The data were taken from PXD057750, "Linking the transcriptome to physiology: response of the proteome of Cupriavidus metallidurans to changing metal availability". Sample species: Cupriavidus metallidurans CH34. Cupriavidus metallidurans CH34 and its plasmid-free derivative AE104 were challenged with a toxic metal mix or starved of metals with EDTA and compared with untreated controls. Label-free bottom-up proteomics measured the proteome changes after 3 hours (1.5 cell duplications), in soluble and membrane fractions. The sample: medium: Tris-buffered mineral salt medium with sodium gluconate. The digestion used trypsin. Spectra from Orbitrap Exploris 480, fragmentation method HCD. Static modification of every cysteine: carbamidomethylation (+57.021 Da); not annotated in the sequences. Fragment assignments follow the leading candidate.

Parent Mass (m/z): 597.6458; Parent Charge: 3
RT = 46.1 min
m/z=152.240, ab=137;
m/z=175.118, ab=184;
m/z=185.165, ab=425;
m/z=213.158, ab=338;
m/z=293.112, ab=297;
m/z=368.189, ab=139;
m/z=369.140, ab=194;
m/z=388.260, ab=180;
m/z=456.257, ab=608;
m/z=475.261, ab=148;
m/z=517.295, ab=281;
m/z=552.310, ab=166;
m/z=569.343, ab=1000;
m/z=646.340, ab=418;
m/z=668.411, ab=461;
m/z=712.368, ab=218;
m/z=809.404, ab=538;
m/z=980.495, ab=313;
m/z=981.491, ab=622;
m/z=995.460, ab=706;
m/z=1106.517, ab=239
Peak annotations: 388.260 y3; 517.295 y4; 646.340 y5; 809.404 y6; 995.460 y8; 456.257 b4; 569.343 b5; 668.411 b6; 1106.517 y9-NH3; 368.189 b3-NH3; 552.310 b5-NH3; 185.165 internal LV-CO; 213.158 internal LV; 293.112 internal EY
Candidate: KQQALVQGEYEEQLK
Conf.: 0.99
Lower-ranked matches: none
PTMs: none; Molecular formula: C78H127N21O27; Precursor error: -3.0 ppm; Stretches of unproven order: K1-A4, G8-E9, Q13-K15